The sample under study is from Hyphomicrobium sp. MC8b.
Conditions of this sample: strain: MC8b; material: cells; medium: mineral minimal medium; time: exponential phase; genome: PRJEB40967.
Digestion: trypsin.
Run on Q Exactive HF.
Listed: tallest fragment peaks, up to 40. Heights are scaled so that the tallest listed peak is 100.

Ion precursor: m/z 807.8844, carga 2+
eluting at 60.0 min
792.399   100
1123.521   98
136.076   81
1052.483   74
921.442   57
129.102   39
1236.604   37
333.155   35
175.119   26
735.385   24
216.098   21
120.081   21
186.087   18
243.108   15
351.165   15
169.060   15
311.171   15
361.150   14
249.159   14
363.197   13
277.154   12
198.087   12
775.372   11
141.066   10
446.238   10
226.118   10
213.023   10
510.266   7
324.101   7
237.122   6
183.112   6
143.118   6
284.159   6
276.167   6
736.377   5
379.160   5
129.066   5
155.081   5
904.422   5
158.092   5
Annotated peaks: 175.12 (y1 +R), 276.17 (y2 +T), 363.20 (y3 +S), 510.27 (y4 +F), 735.39 (y6 +PQ), 792.40 (y7 +G), 921.44 (y8 +E), 1052.48 (y9 +M), 1123.52 (y10 +A), 1236.60 (y11 +L), 216.10 (b3 +GGT), 379.16 (b4 +Y), 158.09 (y1-17), 775.37 (y7-17), 904.42 (y8-17), 198.09 (b3-18), 361.15 (b4-18), 351.17 (a4), 155.08 (internal GP), 226.12 (internal PQ), 249.16 (internal YL-28), 277.15 (internal YL), 120.08 (F immonium), 136.08 (Y immonium)
Candidate peptides:
- GGTYLAMEGPQFSTR, probability 99%
Formula: C70H107N19O23S
Calculated monoisotopic mass: 1613.7508 Da
Mass error: +2.1 ppm
Matched intensity: 76%
Bond coverage: 11 of 14
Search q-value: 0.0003
From protein: S-methyl-5'-thioadenosine phosphorylase (mtnP, N0B5S9)
Measured neutral mass: 1613.754 Da
Order not shown by the fragments: G1-T3, P10-Q11